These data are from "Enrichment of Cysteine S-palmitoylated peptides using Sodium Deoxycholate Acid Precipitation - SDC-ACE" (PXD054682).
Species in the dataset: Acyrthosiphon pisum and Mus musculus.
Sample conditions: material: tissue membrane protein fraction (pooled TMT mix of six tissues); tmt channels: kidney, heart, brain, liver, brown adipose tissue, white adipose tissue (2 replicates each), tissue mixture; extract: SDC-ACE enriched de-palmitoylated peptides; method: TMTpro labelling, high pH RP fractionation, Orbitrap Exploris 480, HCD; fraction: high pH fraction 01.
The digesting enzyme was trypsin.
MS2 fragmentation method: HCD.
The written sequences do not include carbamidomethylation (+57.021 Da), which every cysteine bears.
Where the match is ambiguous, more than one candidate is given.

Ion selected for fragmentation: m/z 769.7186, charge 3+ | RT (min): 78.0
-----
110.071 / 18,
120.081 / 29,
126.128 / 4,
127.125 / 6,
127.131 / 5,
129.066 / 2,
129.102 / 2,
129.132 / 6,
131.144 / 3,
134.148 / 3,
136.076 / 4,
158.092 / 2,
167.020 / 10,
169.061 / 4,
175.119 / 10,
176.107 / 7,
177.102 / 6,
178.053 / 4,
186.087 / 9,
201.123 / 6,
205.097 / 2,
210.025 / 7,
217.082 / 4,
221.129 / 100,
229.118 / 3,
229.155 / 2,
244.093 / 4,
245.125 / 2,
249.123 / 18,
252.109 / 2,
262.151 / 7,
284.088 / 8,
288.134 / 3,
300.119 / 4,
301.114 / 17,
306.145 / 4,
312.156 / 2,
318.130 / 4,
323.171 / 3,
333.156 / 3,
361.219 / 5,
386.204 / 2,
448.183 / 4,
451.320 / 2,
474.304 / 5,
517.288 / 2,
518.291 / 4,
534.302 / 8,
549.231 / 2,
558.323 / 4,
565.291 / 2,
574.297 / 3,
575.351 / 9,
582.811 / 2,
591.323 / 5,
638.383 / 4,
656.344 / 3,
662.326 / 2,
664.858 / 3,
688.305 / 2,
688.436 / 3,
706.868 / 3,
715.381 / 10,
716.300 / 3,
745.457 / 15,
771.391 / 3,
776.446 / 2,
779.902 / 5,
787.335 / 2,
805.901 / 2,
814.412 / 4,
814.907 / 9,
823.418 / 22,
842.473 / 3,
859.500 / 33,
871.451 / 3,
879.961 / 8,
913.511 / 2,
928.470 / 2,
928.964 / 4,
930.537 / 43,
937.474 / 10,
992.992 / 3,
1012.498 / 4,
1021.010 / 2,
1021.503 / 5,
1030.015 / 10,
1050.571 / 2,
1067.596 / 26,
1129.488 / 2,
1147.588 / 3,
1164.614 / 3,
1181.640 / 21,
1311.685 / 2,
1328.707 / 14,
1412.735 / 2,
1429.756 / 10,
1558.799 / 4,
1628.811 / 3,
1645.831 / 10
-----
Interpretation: TFGQDISETFNHANGLTLVSR, probability 0.99
PTMs: none; Molecular formula: C100H155N29O34; Cleavages seen: 19 of 20; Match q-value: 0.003; Neutral mass: 2306.134 Da; Stretches of unproven order: T1-F2
Labelled peaks: 175.119 is y1 +R, 262.151 is y2 +S, 361.219 is y3 +V, 474.304 is y4 +L, 575.351 is y5 +T, 688.436 is y6 +L, 745.457 is y7 +G, 859.500 is y8 +N, 930.537 is y9 +A, 1067.596 is y10 +H, 534.302 is y10++, 1181.640 is y11 +N, 591.323 is y11++, 1328.707 is y12 +F, 664.858 is y12++, 1429.756 is y13 +T, 715.381 is y13++, 1558.799 is y14 +E, 779.902 is y14++, 1645.831 is y15 +S, 823.418 is y15++, 879.961 is y16++ +I, 937.474 is y17++ +D, 1030.015 is y19++ +GQ, 249.123 is b2 +TF, 306.145 is b3 +G, 549.231 is b5 +QD, 158.092 is y1-NH3, 245.125 is y2-NH3, 558.323 is y5-NH3, 842.473 is y8-NH3, 913.511 is y9-NH3, 1050.571 is y10-NH3, 1164.614 is y11-NH3, 582.811 is y11-NH3++, 1311.685 is y12-NH3, 656.344 is y12-NH3++, 1412.735 is y13-NH3, 706.868 is y13-NH3++, 771.391 is y14-NH3++, 1628.811 is y15-NH3, 814.412 is y15-H2O++, 814.907 is y15-NH3++, 871.451 is y16-NH3++, 928.470 is y17-H2O++, 928.964 is y17-NH3++, 992.992 is y18-NH3++, 1021.010 is y19-H2O++, 1021.503 is y19-NH3++, 288.134 is b3-H2O, 221.129 is a2, 177.102 is int FG-CO, 186.087 is int GQ, 201.123 is int IS, 205.097 is int FG, 217.082 is int SE, 229.118 is int DI, 244.093 is int QD, 252.109 is int NH, 300.119 is int SET-H2O, 301.114 is int GQD, 318.130 is int SET, 333.156 is int FGQ, 386.204 is int NGLT, 448.183 is int FGQD, 110.071 is Imm-H, 120.081 is Imm-F